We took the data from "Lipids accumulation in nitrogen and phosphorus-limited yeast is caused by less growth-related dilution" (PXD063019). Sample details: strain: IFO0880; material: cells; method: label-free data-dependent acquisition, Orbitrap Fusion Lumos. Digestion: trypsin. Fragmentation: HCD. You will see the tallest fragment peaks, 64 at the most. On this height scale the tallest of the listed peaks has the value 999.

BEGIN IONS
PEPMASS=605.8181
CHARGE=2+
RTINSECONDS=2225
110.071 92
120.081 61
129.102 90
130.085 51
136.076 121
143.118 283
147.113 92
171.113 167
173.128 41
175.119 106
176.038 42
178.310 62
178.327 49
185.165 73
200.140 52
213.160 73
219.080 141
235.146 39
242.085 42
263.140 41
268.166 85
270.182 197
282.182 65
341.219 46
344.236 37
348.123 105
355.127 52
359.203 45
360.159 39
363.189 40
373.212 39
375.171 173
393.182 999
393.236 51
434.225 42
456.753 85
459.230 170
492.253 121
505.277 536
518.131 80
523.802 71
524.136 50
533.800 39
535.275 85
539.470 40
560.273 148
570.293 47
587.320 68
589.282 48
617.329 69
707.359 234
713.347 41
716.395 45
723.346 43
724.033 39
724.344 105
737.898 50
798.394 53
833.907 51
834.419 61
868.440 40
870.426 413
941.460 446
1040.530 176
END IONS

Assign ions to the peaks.
y9 at 941.460, y8 at 870.426, a2 at 143.118, y7 at 707.359, b3 at 270.182, y10 at 1040.530, b2 at 171.113, Imm-Y at 136.076, y1 at 147.113, y1-H2O at 129.102, y5 at 535.275, b6-H2O at 587.320, y1-NH3 at 130.085, y6-NH3 at 589.282, b4 at 341.219, y4 at 434.225, y3 at 363.189

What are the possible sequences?
GIVAYTATATDK [high]

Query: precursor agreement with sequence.
Calculated m/z: 605.8193; error: -2.0 ppm.